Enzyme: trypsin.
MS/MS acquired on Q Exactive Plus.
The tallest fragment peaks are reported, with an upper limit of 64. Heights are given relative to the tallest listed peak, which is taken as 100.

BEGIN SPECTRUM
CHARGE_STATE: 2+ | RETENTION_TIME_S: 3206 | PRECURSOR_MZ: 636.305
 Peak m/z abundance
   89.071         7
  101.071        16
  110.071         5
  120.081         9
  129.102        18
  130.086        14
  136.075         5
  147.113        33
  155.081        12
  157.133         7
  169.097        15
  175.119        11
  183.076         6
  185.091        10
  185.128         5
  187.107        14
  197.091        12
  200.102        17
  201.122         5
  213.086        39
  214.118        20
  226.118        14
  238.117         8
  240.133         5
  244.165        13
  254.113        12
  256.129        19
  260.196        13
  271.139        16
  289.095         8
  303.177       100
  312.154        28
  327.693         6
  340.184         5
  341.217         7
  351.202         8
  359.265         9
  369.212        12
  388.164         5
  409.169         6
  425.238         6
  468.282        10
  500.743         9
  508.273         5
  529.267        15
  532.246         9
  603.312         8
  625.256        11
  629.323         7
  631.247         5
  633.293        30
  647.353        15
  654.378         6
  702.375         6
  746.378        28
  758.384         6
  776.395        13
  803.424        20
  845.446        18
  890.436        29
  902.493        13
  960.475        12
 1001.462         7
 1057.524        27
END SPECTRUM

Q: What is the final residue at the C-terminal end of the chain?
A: It is lysine (K).

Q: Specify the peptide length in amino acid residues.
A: 11 residues long.

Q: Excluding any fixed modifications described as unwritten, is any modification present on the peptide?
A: Yes. Modification(s): cyclisation to pyroglutamate on the N-terminus and carbamidomethylation on C7.

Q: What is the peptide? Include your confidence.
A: [Gln->pyro-Glu]-QAAQNEC[Carbamidomethyl]QVLK
Confidence: 99%

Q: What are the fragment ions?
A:
m/z 147.113: y1+
m/z 260.196: y2+
m/z 359.265: y3+
m/z 647.353: y5+
m/z 776.395: y6+
m/z 890.436: y7+
m/z 183.076: b2+
m/z 254.113: b3+
m/z 625.256: b6+
m/z 129.102: y1-H2O+
m/z 130.086: y1-NH3+
m/z 758.384: y6-H2O+
m/z 1001.462: y8-NH3+
m/z 500.743: y8-H2O++
m/z 155.081: a2+
m/z 226.118: a3+
m/z 271.139: internal AAQ
m/z 341.217: internal QVL
m/z 388.164: internal C[Carbamidomethyl]QV
m/z 101.071: Q immonium

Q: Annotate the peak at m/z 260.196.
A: m/z 260.196 is due to y2+, that is, the last 2 residues (LK), charge 1+.

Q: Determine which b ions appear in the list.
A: b2, b3 and b6.